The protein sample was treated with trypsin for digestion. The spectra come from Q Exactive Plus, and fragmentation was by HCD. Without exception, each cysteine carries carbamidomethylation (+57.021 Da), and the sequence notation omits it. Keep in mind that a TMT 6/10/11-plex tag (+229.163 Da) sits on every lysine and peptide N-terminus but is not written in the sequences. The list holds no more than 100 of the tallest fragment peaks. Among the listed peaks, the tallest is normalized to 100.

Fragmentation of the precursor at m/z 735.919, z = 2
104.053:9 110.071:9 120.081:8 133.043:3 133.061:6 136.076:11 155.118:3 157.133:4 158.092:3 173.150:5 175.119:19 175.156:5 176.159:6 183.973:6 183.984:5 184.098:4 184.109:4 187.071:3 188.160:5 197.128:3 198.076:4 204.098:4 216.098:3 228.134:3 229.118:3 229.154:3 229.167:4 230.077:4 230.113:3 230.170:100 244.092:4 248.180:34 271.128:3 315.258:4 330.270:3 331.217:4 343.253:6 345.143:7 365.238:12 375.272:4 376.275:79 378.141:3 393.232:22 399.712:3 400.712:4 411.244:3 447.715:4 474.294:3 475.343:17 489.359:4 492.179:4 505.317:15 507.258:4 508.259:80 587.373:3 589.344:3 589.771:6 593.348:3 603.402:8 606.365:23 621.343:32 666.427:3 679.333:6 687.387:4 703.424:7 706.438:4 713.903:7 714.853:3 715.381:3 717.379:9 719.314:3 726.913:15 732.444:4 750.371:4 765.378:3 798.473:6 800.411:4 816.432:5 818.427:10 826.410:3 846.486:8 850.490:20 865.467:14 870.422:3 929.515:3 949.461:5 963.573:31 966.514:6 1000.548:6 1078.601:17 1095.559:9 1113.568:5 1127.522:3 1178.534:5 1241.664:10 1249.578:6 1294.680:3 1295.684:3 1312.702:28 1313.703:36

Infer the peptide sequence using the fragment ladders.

The precursor at m/z 735.919 with charge 2+ has a neutral mass of 1469.823 Da.

The y series is read from the C-terminus and starts from water plus a proton (19.018):
y1 376.275: +357.257 = K(+229.16)
y2 505.317: +129.042 = E
y3 606.365: +101.048 = T
y5 850.490: +244.125 = a gap that could be F + P, or L/I + M
y6 963.573: +113.083 = L/I
y7 1078.601: +115.028 = D
Delta mass, final y ion to intact peptide (MH+): 392.23 = Y with the terminal +229.16

b series read N-terminus first; origin at a proton (1.007):
b1 393.232: +392.225 = Y with the terminal +229.16
b2 508.259: +115.027 = D
b3 621.343: +113.084 = L/I
b5 865.467: +244.124 = a gap that could be F + P, or L/I + M
b6 966.514: +101.047 = T
b7 1095.559: +129.045 = E
Gap between the last b ion and the whole peptide (MH+, less water): 357.26 = K(+229.16)

So far the sequence reads YDL[gap 244.124]TEK, with masses in place of the unread parts. Read L as L or I.

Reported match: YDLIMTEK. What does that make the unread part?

244.124 Da is IM, whose residues add up to 244.125.
Whole peptide: calculated 1469.821 Da, measured 1469.823.

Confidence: almost certain, 99%
Peak labels:
230.170	whole tag
508.259	b2
376.275	y1
621.343	b3
963.573	y6
606.365	y3
393.232	b1
850.490	y5
1078.601	y7
726.913	prec-H2O^2
505.317	y2
865.467	b5
365.238	a1
136.076	imm(Y)
1095.559	b7
104.053	imm(M)
966.514	b6
593.348	a3
589.344	y3-NH3
229.118	int DL
Likely interfering peptide: MLNETMNDALNEQVK [z=3] - b2 474.294, y2 475.343, y3 603.402, b4 717.379, y4 732.444, b5 818.427, y5 846.486, b6 949.461, b8 1178.534, b9 1249.578